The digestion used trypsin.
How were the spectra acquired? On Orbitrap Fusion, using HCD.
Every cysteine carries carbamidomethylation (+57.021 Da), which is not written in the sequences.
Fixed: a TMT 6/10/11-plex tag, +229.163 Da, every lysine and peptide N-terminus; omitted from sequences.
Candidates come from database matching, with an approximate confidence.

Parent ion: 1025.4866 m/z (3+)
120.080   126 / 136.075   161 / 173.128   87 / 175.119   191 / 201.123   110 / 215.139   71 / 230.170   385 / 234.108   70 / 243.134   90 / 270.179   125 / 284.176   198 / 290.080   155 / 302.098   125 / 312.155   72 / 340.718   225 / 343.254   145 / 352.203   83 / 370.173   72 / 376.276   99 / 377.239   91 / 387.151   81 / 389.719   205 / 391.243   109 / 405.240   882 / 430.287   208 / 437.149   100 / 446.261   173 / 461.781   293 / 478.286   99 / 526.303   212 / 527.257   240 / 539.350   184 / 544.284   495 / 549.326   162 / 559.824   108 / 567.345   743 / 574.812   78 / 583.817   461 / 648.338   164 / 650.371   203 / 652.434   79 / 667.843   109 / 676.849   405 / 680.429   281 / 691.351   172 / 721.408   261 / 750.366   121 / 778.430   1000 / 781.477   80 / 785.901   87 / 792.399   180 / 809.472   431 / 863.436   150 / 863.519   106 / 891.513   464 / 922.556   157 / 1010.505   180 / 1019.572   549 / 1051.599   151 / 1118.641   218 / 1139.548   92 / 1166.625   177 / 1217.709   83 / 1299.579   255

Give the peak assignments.
y1 +R (175.12) | y5 (544.28) | y6 +F (691.35) | y7 +T (792.40) | y8 +A (863.44) | y9 +F (1010.51) | y10 +E (1139.55) | y11 +C (1299.58) | b1 +L (343.25) | b2 +S (430.29) | b3 +H (567.35) | b3++ (284.18) | b4 +L (680.43) | b4++ (340.72) | b5 +E (809.47) | b5++ (405.24) | b6 +L (922.56) | b6++ (461.78) | b7 +E (1051.60) | b7++ (526.30) | b8 +D (1166.63) | b8++ (583.82) | b9++ +E (648.34) | b10++ +G (676.85) | b11++ +M[+15.9949] (750.37) | y5-NH3 (527.26) | b8-H2O++ (574.81) | b10-H2O++ (667.84) | a3 (539.35) | a4 (652.43) | a5 (781.48) | int LE-CO (215.14) | int LE (243.13) | int CE (290.08) | int DEG (302.10) | int PTGN (370.17) | int CEF (437.15) | imm F (120.08) | imm Y (136.08) | cleaved tag (230.17)

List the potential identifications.
* LSHLELEDEGM[+15.9949]YICEFATFPTGNR, probability 99%